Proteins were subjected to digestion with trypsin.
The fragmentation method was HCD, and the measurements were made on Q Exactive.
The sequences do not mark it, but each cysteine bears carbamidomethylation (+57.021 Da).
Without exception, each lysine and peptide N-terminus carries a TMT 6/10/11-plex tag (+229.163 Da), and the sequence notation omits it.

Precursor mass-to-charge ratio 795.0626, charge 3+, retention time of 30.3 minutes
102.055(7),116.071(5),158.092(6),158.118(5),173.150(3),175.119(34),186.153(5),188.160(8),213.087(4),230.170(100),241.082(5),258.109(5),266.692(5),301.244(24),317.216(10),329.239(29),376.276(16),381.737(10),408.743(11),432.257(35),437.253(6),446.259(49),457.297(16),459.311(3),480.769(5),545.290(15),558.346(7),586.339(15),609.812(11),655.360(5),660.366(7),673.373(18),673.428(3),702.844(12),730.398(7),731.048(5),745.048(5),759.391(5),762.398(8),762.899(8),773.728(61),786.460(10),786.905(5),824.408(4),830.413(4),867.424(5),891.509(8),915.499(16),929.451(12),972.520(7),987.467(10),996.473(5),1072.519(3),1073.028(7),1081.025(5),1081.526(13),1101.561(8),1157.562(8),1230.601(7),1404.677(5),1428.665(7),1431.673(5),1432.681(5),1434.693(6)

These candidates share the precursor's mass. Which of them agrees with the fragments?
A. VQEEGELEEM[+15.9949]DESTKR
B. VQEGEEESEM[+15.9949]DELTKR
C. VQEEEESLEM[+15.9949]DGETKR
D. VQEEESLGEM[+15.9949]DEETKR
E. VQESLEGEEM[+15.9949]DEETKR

Result: E, VQESLEGEEM[+15.9949]DEETKR. Matched b and y ions by option: 6 for A, 6 for B, 7 for C, 11 for D and 15 for E.

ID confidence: 99%
Peak annotations: 175.12: y1 | 266.69: y2++ | 317.22: y3++ | 381.74: y4++ | 891.51: y5 | 446.26: y5++ | 329.24: b1 | 457.30: b2 | 586.34: b3 | 673.37: b4 | 786.46: b5 | 915.50: b6 | 972.52: b7 | 1101.56: b8 | 1230.60: b9 | 158.09: y1-NH3 | 437.25: y5-H2O++ | 1404.68: y10-CH4SO | 655.36: b4-H2O | 1428.67: b11-CH4SO | 301.24: a1 | 558.35: a3 | 773.73: precursor-CH4SO+++ | 102.06: imm E | 230.17: whole tag